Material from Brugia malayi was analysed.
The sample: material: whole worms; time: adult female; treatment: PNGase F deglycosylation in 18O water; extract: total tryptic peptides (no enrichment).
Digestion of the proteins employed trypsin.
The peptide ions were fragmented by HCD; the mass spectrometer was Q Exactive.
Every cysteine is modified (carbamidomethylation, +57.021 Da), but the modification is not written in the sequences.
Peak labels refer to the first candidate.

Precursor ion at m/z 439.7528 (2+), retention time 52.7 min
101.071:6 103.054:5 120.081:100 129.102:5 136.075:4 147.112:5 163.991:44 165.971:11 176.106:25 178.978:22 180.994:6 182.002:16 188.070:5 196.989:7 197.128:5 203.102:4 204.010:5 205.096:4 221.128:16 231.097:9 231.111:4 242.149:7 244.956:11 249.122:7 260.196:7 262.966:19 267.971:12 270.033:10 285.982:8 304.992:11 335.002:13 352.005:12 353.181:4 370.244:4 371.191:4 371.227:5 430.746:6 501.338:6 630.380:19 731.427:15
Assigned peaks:
- 101.071: Imm-Q
- 120.081: Imm-F
- 129.102: y1-H2O
- 147.112: y1
- 221.128: a2
- 231.111: b2-H2O
- 249.122: b2
- 260.196: y2
- 353.181: internal-EIQ-H2O
- 370.244: y3-H2O
- 371.191: internal-EIQ
- 371.227: y3-NH3
- 430.746: precursor-H2O++
- 501.338: y4
- 630.380: y5
- 731.427: y6
Match: FTEIQLK - near certain
Modified residues: none | Molecular formula: C41H67N9O12 | Mass error: +0.1 ppm | Explained intensity: 44% | Backbone bonds with an ion: 5 of 6 | Taxon: Brugia malayi